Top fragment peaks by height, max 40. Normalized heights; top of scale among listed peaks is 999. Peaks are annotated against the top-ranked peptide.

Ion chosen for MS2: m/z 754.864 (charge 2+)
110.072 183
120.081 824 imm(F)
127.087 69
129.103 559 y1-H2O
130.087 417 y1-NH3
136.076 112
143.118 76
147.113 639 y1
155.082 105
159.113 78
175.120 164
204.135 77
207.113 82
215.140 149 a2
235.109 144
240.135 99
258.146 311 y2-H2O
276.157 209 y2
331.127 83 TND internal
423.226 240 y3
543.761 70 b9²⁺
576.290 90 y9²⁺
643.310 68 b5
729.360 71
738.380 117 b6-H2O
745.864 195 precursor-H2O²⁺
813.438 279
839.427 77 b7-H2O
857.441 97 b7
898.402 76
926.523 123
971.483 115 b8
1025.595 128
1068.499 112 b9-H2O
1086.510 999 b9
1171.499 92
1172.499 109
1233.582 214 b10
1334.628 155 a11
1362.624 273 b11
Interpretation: ELDRELTNDFEK (confidence 99%)
Modified residues: none; Calculated monoisotopic mass: 1507.7155 Da; Matched intensity: 74%; Backbone bonds with an ion: 7 of 11; Order not shown by the fragments: E1-D3, R4-E5, L6-T7

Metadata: Peptides were produced with trypsin as the protease. Note that fragmentation was by HCD.